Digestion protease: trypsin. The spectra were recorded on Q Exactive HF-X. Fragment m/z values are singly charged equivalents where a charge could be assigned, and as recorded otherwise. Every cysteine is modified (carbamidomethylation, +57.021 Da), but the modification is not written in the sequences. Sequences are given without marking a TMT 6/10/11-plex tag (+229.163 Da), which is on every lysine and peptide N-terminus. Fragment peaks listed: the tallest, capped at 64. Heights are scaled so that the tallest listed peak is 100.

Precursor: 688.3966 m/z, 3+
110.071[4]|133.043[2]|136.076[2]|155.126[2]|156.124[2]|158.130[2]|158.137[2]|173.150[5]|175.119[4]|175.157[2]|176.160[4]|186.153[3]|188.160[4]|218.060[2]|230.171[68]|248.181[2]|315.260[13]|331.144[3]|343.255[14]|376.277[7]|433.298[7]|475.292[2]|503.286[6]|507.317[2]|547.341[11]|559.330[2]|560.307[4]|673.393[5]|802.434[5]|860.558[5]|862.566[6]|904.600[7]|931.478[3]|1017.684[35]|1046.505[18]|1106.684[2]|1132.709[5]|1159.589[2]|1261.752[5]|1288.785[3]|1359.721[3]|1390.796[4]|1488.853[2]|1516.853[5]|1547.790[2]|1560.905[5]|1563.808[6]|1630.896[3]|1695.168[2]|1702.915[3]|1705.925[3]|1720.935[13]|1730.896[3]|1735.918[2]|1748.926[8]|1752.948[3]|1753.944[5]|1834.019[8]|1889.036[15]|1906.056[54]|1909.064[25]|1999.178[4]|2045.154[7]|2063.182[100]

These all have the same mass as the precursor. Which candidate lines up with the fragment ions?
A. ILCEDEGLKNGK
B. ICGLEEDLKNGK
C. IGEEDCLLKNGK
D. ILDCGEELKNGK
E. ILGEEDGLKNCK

Which one? B, ICGLEEDLKNGK.

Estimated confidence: high
Marked peaks: y1 at 376.277, y2 at 433.298, y3 at 547.341, y4 at 904.600, y5 at 1017.684, y6 at 1132.709, y7 at 1261.752, y8 at 1390.796, y10 at 1560.905, y11 at 1720.935, b1 at 343.255, b2 at 503.286, b3 at 560.307, b4 at 673.393, b5 at 802.434, b6 at 931.478, b7 at 1046.505, b8 at 1159.589, b9 at 1516.853, b10 at 1630.896, y11-18 at 1702.915, a1 at 315.260, a2 at 475.292, a9 at 1488.853, parent at 2063.182, int(CGL) at 331.144, Imm-C(cam) at 133.043, cleaved tag at 230.171